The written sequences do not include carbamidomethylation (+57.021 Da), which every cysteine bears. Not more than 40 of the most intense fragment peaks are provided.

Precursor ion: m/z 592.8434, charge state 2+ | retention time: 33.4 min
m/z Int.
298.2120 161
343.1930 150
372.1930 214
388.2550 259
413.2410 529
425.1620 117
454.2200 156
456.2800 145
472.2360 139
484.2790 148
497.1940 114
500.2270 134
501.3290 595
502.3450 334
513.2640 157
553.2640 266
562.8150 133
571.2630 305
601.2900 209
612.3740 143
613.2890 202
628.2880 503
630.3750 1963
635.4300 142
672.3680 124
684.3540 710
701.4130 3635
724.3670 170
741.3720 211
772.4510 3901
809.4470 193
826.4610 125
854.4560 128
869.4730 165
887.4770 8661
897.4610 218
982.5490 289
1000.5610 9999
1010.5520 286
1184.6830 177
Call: AILDAAEIAGLK (99%)
PTMs: none; Elemental formula: C53H93N13O17; Taxon: Periconia digitata; Observed mass: 1183.672 Da
What each peak is:
298.2120 b3
388.2550 y4
413.2410 b4
456.2800 a5
484.2790 b5
612.3740 y6-H2O
630.3750 y6
684.3540 b7
701.4130 y7
772.4510 y8
869.4730 y9-H2O
887.4770 y9
982.5490 y10-H2O
1000.5610 y10
1184.6830 precursor

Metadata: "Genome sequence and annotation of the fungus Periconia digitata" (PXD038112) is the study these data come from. Sample source (organism): Periconia digitata. Experimental condition: strain: Y3 (CNCM I-4278); material: mycelium. Peptides were generated by digestion with trypsin. Spectra from timsTOF Pro.